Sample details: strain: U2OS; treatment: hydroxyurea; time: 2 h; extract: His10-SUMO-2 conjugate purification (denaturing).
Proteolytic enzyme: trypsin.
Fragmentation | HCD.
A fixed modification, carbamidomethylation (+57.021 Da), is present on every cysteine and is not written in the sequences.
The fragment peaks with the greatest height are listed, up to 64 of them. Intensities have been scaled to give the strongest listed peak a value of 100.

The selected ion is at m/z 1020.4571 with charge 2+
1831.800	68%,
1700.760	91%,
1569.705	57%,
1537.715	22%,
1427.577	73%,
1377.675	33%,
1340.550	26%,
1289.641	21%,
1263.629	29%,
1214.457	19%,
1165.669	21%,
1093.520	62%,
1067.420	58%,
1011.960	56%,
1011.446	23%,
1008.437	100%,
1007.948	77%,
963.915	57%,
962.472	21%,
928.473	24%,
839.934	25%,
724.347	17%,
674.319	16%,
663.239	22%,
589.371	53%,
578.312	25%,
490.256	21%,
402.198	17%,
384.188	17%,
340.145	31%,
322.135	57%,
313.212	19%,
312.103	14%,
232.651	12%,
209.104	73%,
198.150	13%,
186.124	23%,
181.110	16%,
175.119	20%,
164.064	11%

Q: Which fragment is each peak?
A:
175.119 → y1
181.110 → a2
209.104 → b2
322.135 → b3-H2O
340.145 → b3
589.371 → y5
663.239 → b5
962.472 → y8
1011.446 → precursor-H2O++
1093.520 → y9
1263.629 → y11
1377.675 → y12
1537.715 → y13
1700.760 → y14
1831.800 → y15

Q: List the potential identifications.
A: HAMYCNGLMEEDTVLTR
Match confidence: confident

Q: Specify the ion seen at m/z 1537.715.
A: m/z 1537.715 is identified as y13, representing the last 13 residues (CNGLMEEDTVLTR), charge 1+.

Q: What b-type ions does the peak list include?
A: b2, b3 and b5.

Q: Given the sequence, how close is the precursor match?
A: The calculated m/z comes out at 1020.4528, for an error of +4.2 ppm.